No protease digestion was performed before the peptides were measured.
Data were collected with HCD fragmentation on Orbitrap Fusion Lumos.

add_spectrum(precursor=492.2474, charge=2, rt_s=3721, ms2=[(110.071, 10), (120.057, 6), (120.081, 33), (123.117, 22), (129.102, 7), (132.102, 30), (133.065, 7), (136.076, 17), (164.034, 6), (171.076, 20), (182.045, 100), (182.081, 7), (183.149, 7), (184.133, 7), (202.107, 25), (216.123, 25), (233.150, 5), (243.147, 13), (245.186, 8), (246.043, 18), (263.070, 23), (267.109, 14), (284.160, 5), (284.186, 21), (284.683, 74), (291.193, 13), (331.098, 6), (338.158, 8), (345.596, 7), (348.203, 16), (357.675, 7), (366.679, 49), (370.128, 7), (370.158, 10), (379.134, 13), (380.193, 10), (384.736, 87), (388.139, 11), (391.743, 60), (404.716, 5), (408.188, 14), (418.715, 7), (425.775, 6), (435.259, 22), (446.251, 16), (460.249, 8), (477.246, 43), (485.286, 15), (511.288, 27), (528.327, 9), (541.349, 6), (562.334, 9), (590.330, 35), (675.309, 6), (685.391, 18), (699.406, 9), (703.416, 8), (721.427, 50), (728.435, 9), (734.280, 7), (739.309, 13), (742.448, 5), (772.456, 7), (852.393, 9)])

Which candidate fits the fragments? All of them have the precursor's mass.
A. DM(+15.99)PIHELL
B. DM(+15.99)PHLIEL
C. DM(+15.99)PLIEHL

DM(+15.99)PIHELL, labeled A.

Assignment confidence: probable
Fragment assignments: 110.071 imm H, 132.102 y1, 245.186 y2, 263.070 b2, 370.158 b6++, 460.249 precursor-CH4SO++, 511.288 y4, 675.309 b6-CH4SO, 703.416 y6-H2O, 721.427 y6, 739.309 b6, 852.393 b7